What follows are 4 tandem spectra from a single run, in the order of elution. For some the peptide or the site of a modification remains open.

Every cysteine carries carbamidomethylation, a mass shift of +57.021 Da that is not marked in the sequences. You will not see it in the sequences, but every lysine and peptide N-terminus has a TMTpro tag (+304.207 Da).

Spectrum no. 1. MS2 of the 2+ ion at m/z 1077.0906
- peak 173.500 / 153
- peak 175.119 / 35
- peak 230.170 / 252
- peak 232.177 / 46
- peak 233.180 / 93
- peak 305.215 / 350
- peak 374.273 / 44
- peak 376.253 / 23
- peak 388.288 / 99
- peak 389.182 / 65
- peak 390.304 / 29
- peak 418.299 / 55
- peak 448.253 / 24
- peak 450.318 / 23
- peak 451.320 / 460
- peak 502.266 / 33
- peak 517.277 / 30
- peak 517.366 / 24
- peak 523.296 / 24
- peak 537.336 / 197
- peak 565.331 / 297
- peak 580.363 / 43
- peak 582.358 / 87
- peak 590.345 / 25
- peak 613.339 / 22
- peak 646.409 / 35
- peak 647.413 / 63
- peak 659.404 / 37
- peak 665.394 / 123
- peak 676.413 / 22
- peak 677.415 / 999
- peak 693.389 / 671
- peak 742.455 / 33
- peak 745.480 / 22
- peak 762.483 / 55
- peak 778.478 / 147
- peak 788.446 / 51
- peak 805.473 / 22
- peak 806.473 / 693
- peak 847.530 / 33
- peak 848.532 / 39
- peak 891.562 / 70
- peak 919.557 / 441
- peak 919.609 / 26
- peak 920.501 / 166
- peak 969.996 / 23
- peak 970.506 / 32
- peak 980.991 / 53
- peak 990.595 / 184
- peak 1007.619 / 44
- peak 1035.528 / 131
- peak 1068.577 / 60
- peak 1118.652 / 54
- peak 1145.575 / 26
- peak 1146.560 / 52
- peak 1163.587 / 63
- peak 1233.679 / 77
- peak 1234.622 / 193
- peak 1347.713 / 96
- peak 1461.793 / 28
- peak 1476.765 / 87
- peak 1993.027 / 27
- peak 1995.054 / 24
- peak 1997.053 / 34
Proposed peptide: PYQLIAQDNEPEK
Estimated probability: 0.90
Close rivals: none close
Modifications: only the fixed ones
Mass error: +0.2 ppm
Share of listed intensity explained: 77%
What each peak is:
- peak 173.500 / 153 <n/a>
- peak 175.119 / 35 <n/a>
- peak 230.170 / 252 <n/a>
- peak 232.177 / 46 <n/a>
- peak 233.180 / 93 <n/a>
- peak 305.215 / 350 <intact tag>
- peak 374.273 / 44 <a1>
- peak 376.253 / 23 <n/a>
- peak 388.288 / 99 <n/a>
- peak 389.182 / 65 <n/a>
- peak 390.304 / 29 <n/a>
- peak 418.299 / 55 <n/a>
- peak 448.253 / 24 <n/a>
- peak 450.318 / 23 <n/a>
- peak 451.320 / 460 <y1>
- peak 502.266 / 33 <n/a>
- peak 517.277 / 30 <n/a>
- peak 517.366 / 24 <n/a>
- peak 523.296 / 24 <n/a>
- peak 537.336 / 197 <a2>
- peak 565.331 / 297 <b2>
- peak 580.363 / 43 <y2>
- peak 582.358 / 87 <n/a>
- peak 590.345 / 25 <n/a>
- peak 613.339 / 22 <n/a>
- peak 646.409 / 35 <n/a>
- peak 647.413 / 63 <n/a>
- peak 659.404 / 37 <y3-H2O>
- peak 665.394 / 123 <a3>
- peak 676.413 / 22 <n/a>
- peak 677.415 / 999 <y3>
- peak 693.389 / 671 <b3>
- peak 742.455 / 33 <n/a>
- peak 745.480 / 22 <n/a>
- peak 762.483 / 55 <n/a>
- peak 778.478 / 147 <a4>
- peak 788.446 / 51 <y4-H2O>
- peak 805.473 / 22 <n/a>
- peak 806.473 / 693 <b4>
- peak 847.530 / 33 <n/a>
- peak 848.532 / 39 <n/a>
- peak 891.562 / 70 <a5>
- peak 919.557 / 441 <b5>
- peak 919.609 / 26 <n/a>
- peak 920.501 / 166 <y5>
- peak 969.996 / 23 <n/a>
- peak 970.506 / 32 <n/a>
- peak 980.991 / 53 <n/a>
- peak 990.595 / 184 <b6>
- peak 1007.619 / 44 <n/a>
- peak 1035.528 / 131 <y6>
- peak 1068.577 / 60 <prec-NH3++>
- peak 1118.652 / 54 <b7>
- peak 1145.575 / 26 <y7-H2O>
- peak 1146.560 / 52 <y7-NH3>
- peak 1163.587 / 63 <y7>
- peak 1233.679 / 77 <b8>
- peak 1234.622 / 193 <y8>
- peak 1347.713 / 96 <b9>
- peak 1461.793 / 28 <n/a>
- peak 1476.765 / 87 <b10>
- peak 1993.027 / 27 <n/a>
- peak 1995.054 / 24 <n/a>
- peak 1997.053 / 34 <n/a>

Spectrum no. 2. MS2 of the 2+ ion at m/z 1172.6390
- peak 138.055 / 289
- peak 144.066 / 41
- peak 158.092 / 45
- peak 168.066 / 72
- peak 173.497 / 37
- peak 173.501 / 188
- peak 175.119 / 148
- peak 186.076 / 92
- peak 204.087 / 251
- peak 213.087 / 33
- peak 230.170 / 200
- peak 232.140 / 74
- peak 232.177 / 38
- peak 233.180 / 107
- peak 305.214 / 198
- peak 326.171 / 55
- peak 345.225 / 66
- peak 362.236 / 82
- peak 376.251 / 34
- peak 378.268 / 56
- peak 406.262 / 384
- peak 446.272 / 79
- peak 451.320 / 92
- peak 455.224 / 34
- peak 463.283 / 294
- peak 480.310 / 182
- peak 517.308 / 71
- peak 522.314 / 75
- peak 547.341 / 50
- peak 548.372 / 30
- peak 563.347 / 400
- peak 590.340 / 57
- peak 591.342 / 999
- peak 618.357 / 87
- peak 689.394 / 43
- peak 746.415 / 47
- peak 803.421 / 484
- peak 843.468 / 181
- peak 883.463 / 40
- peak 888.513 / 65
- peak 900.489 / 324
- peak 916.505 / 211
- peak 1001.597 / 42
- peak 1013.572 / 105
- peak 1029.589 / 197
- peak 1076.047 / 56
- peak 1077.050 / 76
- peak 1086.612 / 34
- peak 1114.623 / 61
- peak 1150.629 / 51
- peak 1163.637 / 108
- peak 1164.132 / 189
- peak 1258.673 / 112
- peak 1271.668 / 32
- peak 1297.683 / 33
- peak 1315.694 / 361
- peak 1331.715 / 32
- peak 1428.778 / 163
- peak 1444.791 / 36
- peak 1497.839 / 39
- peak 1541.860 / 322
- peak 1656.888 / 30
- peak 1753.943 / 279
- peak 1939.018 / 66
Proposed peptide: TGQPDLLGSGTLGPGATATLGR
Estimated probability: 0.99
Close rivals: none close
Modifications: only the fixed ones
Mass error: -3.6 ppm
Share of listed intensity explained: 75%
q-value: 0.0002
Species: Rattus norvegicus
What each peak is:
- peak 138.055 / 289 <n/a>
- peak 144.066 / 41 <n/a>
- peak 158.092 / 45 <y1-NH3>
- peak 168.066 / 72 <n/a>
- peak 173.497 / 37 <n/a>
- peak 173.501 / 188 <n/a>
- peak 175.119 / 148 <y1>
- peak 186.076 / 92 <n/a>
- peak 204.087 / 251 <n/a>
- peak 213.087 / 33 <int. PD>
- peak 230.170 / 200 <n/a>
- peak 232.140 / 74 <y2>
- peak 232.177 / 38 <n/a>
- peak 233.180 / 107 <n/a>
- peak 305.214 / 198 <intact tag>
- peak 326.171 / 55 <int. PDL>
- peak 345.225 / 66 <y3>
- peak 362.236 / 82 <n/a>
- peak 376.251 / 34 <n/a>
- peak 378.268 / 56 <a1>
- peak 406.262 / 384 <b1>
- peak 446.272 / 79 <y4>
- peak 451.320 / 92 <n/a>
- peak 455.224 / 34 <n/a>
- peak 463.283 / 294 <b2>
- peak 480.310 / 182 <n/a>
- peak 517.308 / 71 <y5>
- peak 522.314 / 75 <n/a>
- peak 547.341 / 50 <n/a>
- peak 548.372 / 30 <n/a>
- peak 563.347 / 400 <a3>
- peak 590.340 / 57 <n/a>
- peak 591.342 / 999 <b3>
- peak 618.357 / 87 <y6>
- peak 689.394 / 43 <y7>
- peak 746.415 / 47 <y8>
- peak 803.421 / 484 <b5>
- peak 843.468 / 181 <y9>
- peak 883.463 / 40 <y10-NH3>
- peak 888.513 / 65 <a6>
- peak 900.489 / 324 <y10>
- peak 916.505 / 211 <b6>
- peak 1001.597 / 42 <a7>
- peak 1013.572 / 105 <y11>
- peak 1029.589 / 197 <b7>
- peak 1076.047 / 56 <n/a>
- peak 1077.050 / 76 <n/a>
- peak 1086.612 / 34 <b8>
- peak 1114.623 / 61 <y12>
- peak 1150.629 / 51 <n/a>
- peak 1163.637 / 108 <prec-H2O++>
- peak 1164.132 / 189 <prec-NH3++>
- peak 1258.673 / 112 <y14>
- peak 1271.668 / 32 <n/a>
- peak 1297.683 / 33 <y15-H2O>
- peak 1315.694 / 361 <y15>
- peak 1331.715 / 32 <b11>
- peak 1428.778 / 163 <y16>
- peak 1444.791 / 36 <b12>
- peak 1497.839 / 39 <n/a>
- peak 1541.860 / 322 <y17>
- peak 1656.888 / 30 <y18>
- peak 1753.943 / 279 <y19>
- peak 1939.018 / 66 <y21>

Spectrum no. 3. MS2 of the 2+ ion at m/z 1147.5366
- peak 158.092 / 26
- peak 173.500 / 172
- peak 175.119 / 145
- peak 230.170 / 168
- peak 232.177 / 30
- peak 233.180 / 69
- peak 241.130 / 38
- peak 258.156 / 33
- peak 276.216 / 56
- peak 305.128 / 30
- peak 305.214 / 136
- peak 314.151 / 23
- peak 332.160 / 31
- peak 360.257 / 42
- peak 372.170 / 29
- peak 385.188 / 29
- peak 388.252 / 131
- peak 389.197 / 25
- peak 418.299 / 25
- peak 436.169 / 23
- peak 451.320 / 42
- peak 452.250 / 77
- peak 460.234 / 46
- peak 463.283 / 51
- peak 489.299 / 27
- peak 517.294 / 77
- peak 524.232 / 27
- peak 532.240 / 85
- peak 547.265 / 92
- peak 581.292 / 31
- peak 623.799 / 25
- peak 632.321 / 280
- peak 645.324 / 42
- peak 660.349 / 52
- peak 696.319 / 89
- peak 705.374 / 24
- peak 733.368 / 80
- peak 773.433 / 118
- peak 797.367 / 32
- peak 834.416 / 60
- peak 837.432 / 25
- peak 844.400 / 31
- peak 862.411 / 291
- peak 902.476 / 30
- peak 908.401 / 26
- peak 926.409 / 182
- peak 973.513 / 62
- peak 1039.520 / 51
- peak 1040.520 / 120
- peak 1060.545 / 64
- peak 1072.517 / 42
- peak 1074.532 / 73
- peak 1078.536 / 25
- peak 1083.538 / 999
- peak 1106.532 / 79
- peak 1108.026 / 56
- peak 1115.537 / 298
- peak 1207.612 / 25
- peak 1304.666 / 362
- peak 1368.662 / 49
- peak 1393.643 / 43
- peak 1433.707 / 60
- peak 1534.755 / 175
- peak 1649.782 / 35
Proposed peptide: M[+15.9949]EDTEPFSAELLSAMM[+15.9949]R
Estimated probability: 0.75
Close rivals: M[+15.9949]EDTEPFSAELLSAM[+15.9949]MR, 0.15
These differ only in where the modification sits.
Species: Rattus norvegicus
What each peak is (first sequence):
- peak 158.092 / 26 <y1-NH3>
- peak 173.500 / 172 <n/a>
- peak 175.119 / 145 <y1>
- peak 230.170 / 168 <n/a>
- peak 232.177 / 30 <n/a>
- peak 233.180 / 69 <n/a>
- peak 241.130 / 38 <n/a>
- peak 258.156 / 33 <y2-CH4SO>
- peak 276.216 / 56 <n/a>
- peak 305.128 / 30 <y2-NH3>
- peak 305.214 / 136 <intact tag>
- peak 314.151 / 23 <n/a>
- peak 332.160 / 31 <n/a>
- peak 360.257 / 42 <n/a>
- peak 372.170 / 29 <n/a>
- peak 385.188 / 29 <n/a>
- peak 388.252 / 131 <n/a>
- peak 389.197 / 25 <y3-CH4SO>
- peak 418.299 / 25 <n/a>
- peak 436.169 / 23 <y3-NH3>
- peak 451.320 / 42 <n/a>
- peak 452.250 / 77 <b1>
- peak 460.234 / 46 <y4-CH4SO>
- peak 463.283 / 51 <n/a>
- peak 489.299 / 27 <n/a>
- peak 517.294 / 77 <b2-CH4SO>
- peak 524.232 / 27 <y4>
- peak 532.240 / 85 <n/a>
- peak 547.265 / 92 <y5-CH4SO>
- peak 581.292 / 31 <b2>
- peak 623.799 / 25 <n/a>
- peak 632.321 / 280 <b3-CH4SO>
- peak 645.324 / 42 <n/a>
- peak 660.349 / 52 <y6-CH4SO>
- peak 696.319 / 89 <b3>
- peak 705.374 / 24 <n/a>
- peak 733.368 / 80 <b4-CH4SO>
- peak 773.433 / 118 <y7-CH4SO>
- peak 797.367 / 32 <b4>
- peak 834.416 / 60 <n/a>
- peak 837.432 / 25 <y7>
- peak 844.400 / 31 <n/a>
- peak 862.411 / 291 <b5-CH4SO>
- peak 902.476 / 30 <y8-CH4SO>
- peak 908.401 / 26 <b5-H2O>
- peak 926.409 / 182 <b5>
- peak 973.513 / 62 <y9-CH4SO>
- peak 1039.520 / 51 <n/a>
- peak 1040.520 / 120 <n/a>
- peak 1060.545 / 64 <y10-CH4SO>
- peak 1072.517 / 42 <n/a>
- peak 1074.532 / 73 <n/a>
- peak 1078.536 / 25 <n/a>
- peak 1083.538 / 999 <n/a>
- peak 1106.532 / 79 <y10-H2O>
- peak 1108.026 / 56 <n/a>
- peak 1115.537 / 298 <prec-CH4SO++>
- peak 1207.612 / 25 <y11-CH4SO>
- peak 1304.666 / 362 <y12-CH4SO>
- peak 1368.662 / 49 <y12>
- peak 1393.643 / 43 <b10-CH4SO>
- peak 1433.707 / 60 <y13-CH4SO>
- peak 1534.755 / 175 <y14-CH4SO>
- peak 1649.782 / 35 <y15-CH4SO>

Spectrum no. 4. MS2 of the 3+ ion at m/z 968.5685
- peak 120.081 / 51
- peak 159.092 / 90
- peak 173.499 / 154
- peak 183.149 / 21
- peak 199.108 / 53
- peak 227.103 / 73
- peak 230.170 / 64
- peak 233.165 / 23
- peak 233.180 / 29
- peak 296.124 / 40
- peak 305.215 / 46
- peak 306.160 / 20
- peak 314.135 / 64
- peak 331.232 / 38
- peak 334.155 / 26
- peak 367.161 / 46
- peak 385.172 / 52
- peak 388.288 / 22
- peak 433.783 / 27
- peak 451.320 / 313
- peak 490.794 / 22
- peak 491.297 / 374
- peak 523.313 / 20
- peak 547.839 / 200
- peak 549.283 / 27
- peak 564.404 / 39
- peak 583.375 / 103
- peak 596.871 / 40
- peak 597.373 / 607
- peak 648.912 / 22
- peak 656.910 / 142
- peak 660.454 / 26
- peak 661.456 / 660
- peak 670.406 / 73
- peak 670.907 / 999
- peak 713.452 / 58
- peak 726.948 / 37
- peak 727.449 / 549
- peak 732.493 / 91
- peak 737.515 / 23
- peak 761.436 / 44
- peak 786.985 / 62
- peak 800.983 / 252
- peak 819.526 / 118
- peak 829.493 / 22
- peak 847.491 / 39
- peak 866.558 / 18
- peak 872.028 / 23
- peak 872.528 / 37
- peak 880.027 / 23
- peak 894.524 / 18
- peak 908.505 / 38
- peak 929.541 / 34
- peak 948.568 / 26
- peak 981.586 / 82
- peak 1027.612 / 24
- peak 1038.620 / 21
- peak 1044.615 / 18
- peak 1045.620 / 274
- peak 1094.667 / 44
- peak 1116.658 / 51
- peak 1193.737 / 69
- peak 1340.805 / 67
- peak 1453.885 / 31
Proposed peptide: KEDLVFIFWAPESAPLK as its M+1 isotope
Estimated probability: 0.90
Close rivals: none close
Modifications: only the fixed ones
Share of listed intensity explained: 82%
What each peak is:
- peak 120.081 / 51 <imm. F>
- peak 159.092 / 90 <imm. W>
- peak 173.499 / 154 <n/a>
- peak 183.149 / 21 <n/a>
- peak 199.108 / 53 <int. PE-CO>
- peak 227.103 / 73 <int. PE>
- peak 230.170 / 64 <n/a>
- peak 233.165 / 23 <n/a>
- peak 233.180 / 29 <n/a>
- peak 296.124 / 40 <int. PES-H2O>
- peak 305.215 / 46 <intact tag>
- peak 306.160 / 20 <int. FW-CO>
- peak 314.135 / 64 <int. PES>
- peak 331.232 / 38 <y3++>
- peak 334.155 / 26 <int. FW>
- peak 367.161 / 46 <n/a>
- peak 385.172 / 52 <int. APES>
- peak 388.288 / 22 <n/a>
- peak 433.783 / 27 <b2++>
- peak 451.320 / 313 <y1>
- peak 490.794 / 22 <n/a>
- peak 491.297 / 374 <b3++>
- peak 523.313 / 20 <y7++>
- peak 547.839 / 200 <b4++>
- peak 549.283 / 27 <n/a>
- peak 564.404 / 39 <y2>
- peak 583.375 / 103 <n/a>
- peak 596.871 / 40 <n/a>
- peak 597.373 / 607 <b5++>
- peak 648.912 / 22 <n/a>
- peak 656.910 / 142 <n/a>
- peak 660.454 / 26 <n/a>
- peak 661.456 / 660 <y3>
- peak 670.406 / 73 <n/a>
- peak 670.907 / 999 <b6++>
- peak 713.452 / 58 <n/a>
- peak 726.948 / 37 <n/a>
- peak 727.449 / 549 <b7++>
- peak 732.493 / 91 <y4>
- peak 737.515 / 23 <b1>
- peak 761.436 / 44 <n/a>
- peak 786.985 / 62 <n/a>
- peak 800.983 / 252 <b8++>
- peak 819.526 / 118 <y5>
- peak 829.493 / 22 <n/a>
- peak 847.491 / 39 <n/a>
- peak 866.558 / 18 <b2>
- peak 872.028 / 23 <n/a>
- peak 872.528 / 37 <n/a>
- peak 880.027 / 23 <n/a>
- peak 894.524 / 18 <n/a>
- peak 908.505 / 38 <n/a>
- peak 929.541 / 34 <b10++>
- peak 948.568 / 26 <y6>
- peak 981.586 / 82 <b3>
- peak 1027.612 / 24 <y7-H2O>
- peak 1038.620 / 21 <n/a>
- peak 1044.615 / 18 <n/a>
- peak 1045.620 / 274 <y7>
- peak 1094.667 / 44 <b4>
- peak 1116.658 / 51 <y8>
- peak 1193.737 / 69 <b5>
- peak 1340.805 / 67 <b6>
- peak 1453.885 / 31 <b7>

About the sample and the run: In terms of species, the sample is from Rattus norvegicus. Recorded for this sample: material: whole brain. Digestion enzyme: trypsin. The mass spectrometer used was Orbitrap Fusion, with HCD as the fragmentation method.